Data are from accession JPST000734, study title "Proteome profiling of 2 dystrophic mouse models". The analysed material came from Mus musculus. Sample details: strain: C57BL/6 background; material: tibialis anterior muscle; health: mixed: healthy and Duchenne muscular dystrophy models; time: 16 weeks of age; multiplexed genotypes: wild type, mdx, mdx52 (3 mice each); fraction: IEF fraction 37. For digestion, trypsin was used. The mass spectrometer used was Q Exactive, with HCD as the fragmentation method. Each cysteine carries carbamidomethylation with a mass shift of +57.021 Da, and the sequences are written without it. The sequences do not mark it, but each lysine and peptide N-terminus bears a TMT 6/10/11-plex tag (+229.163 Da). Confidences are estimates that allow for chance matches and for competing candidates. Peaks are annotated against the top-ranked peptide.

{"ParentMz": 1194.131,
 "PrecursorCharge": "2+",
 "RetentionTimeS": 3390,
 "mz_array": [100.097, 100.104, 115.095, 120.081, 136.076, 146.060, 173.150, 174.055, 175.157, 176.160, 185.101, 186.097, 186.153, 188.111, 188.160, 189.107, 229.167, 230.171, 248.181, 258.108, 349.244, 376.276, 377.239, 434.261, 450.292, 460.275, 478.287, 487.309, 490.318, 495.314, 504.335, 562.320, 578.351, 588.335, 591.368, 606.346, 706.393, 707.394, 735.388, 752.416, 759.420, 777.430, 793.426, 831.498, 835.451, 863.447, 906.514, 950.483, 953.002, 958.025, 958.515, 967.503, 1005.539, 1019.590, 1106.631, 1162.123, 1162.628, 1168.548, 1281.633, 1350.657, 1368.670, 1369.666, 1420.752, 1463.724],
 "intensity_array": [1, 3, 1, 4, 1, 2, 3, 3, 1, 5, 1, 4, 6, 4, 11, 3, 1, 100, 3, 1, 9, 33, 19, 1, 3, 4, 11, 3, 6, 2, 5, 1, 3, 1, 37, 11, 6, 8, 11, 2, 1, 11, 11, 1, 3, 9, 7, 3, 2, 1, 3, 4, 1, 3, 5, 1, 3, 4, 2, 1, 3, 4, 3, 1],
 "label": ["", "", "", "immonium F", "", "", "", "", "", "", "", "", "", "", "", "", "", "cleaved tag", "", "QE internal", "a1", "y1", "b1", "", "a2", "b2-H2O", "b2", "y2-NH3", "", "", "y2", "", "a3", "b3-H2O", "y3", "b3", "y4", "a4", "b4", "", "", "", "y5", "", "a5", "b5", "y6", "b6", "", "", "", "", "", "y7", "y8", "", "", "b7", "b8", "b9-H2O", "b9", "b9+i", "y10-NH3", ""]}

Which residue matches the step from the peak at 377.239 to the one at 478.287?
The two peaks differ by 101.048; this matches threonine (T), residue mass 101.048.

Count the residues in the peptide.
A total of 16 residues.

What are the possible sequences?
- FTQEQSW(+31.99)LSLISDSQK	90%

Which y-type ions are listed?
y1, y2, y3, y4, y5, y6, y7 and y8.